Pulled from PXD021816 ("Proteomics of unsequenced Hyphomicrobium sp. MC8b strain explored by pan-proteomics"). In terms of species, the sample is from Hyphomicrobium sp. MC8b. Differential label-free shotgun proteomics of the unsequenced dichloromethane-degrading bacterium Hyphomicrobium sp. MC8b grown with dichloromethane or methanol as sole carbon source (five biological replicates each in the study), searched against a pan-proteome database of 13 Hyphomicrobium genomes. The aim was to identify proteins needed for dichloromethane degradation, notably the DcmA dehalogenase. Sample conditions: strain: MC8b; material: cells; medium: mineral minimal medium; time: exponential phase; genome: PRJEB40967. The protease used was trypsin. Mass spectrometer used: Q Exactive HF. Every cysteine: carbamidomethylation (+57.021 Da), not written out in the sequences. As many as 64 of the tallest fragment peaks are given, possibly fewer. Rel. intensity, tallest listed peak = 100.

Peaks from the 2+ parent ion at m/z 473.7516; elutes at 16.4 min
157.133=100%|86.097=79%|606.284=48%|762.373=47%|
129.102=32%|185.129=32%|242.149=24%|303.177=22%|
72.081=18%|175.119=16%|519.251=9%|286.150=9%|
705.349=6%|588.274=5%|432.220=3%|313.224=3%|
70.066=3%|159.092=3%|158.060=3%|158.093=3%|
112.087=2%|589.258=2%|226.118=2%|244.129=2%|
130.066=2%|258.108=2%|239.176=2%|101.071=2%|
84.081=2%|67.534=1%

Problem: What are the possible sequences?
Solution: ALGVSSEQR (near certain)

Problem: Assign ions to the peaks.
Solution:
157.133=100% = a_2|86.097=79% = imm(L/I)|606.284=48% = y_5|762.373=47% = y_7|
129.102=32% = unknown|185.129=32% = b_2|242.149=24% = b_3|303.177=22% = y_2|
72.081=18% = imm(V)|175.119=16% = y_1|519.251=9% = y_4|286.150=9% = y_2-17|
705.349=6% = y_6|588.274=5% = y_5-18|432.220=3% = y_3|313.224=3% = unknown|
70.066=3% = unknown|159.092=3% = unknown|158.060=3% = unknown|158.093=3% = y_1-17|
112.087=2% = imm(R-17)|589.258=2% = y_5-17|226.118=2% = internal-GVS-18|244.129=2% = internal-GVS|
130.066=2% = unknown|258.108=2% = internal-EQ|239.176=2% = unknown|101.071=2% = imm(Q)|
84.081=2% = unknown|67.534=1% = unknown

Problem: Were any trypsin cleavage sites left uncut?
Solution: Missed sites: 0.

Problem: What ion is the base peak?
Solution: Ion: a_2. m/z: 157.133. Corresponds to the first 2 residues (AL), charge 1+, minus CO.

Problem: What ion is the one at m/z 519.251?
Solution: m/z 519.251 = y_4; the last 4 residues (SEQR), charge 1+.

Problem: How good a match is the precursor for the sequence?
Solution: Taking 473.7513 as the calculated m/z, the error equals +0.7 ppm.